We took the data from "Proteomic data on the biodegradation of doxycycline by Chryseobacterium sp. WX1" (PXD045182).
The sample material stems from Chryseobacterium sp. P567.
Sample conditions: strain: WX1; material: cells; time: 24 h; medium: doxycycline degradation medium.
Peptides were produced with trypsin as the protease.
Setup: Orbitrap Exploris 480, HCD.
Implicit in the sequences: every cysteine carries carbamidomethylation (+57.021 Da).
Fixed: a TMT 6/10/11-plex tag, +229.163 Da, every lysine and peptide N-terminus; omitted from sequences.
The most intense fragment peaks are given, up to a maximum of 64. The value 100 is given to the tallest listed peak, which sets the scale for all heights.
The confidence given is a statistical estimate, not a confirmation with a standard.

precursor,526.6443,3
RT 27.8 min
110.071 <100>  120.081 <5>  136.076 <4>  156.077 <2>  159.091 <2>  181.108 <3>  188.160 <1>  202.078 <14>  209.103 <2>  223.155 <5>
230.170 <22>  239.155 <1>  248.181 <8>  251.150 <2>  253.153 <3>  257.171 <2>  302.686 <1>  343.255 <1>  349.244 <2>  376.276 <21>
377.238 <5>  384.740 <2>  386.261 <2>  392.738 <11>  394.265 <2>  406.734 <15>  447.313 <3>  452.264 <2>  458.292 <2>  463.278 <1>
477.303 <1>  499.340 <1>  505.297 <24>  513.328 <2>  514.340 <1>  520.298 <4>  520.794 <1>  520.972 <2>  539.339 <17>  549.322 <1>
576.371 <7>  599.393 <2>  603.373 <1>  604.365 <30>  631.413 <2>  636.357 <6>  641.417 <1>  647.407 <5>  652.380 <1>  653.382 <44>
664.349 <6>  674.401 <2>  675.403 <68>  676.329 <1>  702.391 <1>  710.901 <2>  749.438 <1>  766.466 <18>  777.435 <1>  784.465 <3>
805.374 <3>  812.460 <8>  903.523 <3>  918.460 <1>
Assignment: FQVAHINYK
Estimated probability: 99%
Modifications: only the fixed ones
Chemical formula: C69[13C]8H118N16[15N]2O17
Calculated monoisotopic mass: 1576.9131 Da
Share of listed intensity explained: 83%
Backbone bonds with an ion: 8 of 8
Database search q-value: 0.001
Observed mass: 1576.911 Da
Fragment ions:
imm(H)	110.071
b4	675.403
y3	653.382
b3	604.365
b2	505.297
tag ion	230.170
y1	376.276
y4	766.466
y2	539.339
b5++	406.734
b5	812.460
a3	576.371
y3-NH3	636.357
imm(F)	120.081
HI-CO internal	223.155
a4	647.407
b1	377.238
b7++	520.298
imm(Y)	136.076
AH-CO internal	181.108
a5	784.465
y5	903.523
y5++	452.264
HI internal	251.150
AH internal	209.103
prec-NH3+++	520.972
a1	349.244
a2	477.303
b6++	463.278
y4-NH3	749.438